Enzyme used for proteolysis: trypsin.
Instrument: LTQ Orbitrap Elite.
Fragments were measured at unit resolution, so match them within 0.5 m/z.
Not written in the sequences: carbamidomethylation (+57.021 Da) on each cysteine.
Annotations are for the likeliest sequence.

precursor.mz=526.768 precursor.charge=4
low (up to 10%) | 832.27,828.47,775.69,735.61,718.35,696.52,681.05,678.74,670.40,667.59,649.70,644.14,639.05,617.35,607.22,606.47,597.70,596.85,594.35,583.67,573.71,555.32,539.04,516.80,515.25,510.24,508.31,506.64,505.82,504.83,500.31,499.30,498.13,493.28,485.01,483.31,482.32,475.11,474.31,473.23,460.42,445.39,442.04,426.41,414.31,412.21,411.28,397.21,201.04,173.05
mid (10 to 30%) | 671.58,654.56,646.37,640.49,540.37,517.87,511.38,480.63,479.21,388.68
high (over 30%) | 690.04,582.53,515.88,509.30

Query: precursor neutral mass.
With 1.00728 as the proton mass, (m/z − 1.00728) × 4 = 2103.043 Da.

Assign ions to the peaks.
| m/z | ion |
|---|---|
| 539.04 | y8++ |
| 582.53 | y9++ +S |
| 388.68 | y9+++ |
| 479.21 | y12+++ +TGL |
| 646.37 | y16+++ |
| 555.32 | b5+ |
| 670.40 | b6+ +D |
| 828.47 | b8+ +TG |
| 515.25 | b10++ +LS |

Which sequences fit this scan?
APSWIDTGLSEMRLEKDR
Probability correct: 99%

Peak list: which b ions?
b5, b6, b8 and b10.

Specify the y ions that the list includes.
y8, y9, y12 and y16.

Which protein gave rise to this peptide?
Alpha-crystallin B chain (Cryab, P23927), residues 57 to 74.

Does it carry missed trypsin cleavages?
2 in total, after R13 and K16.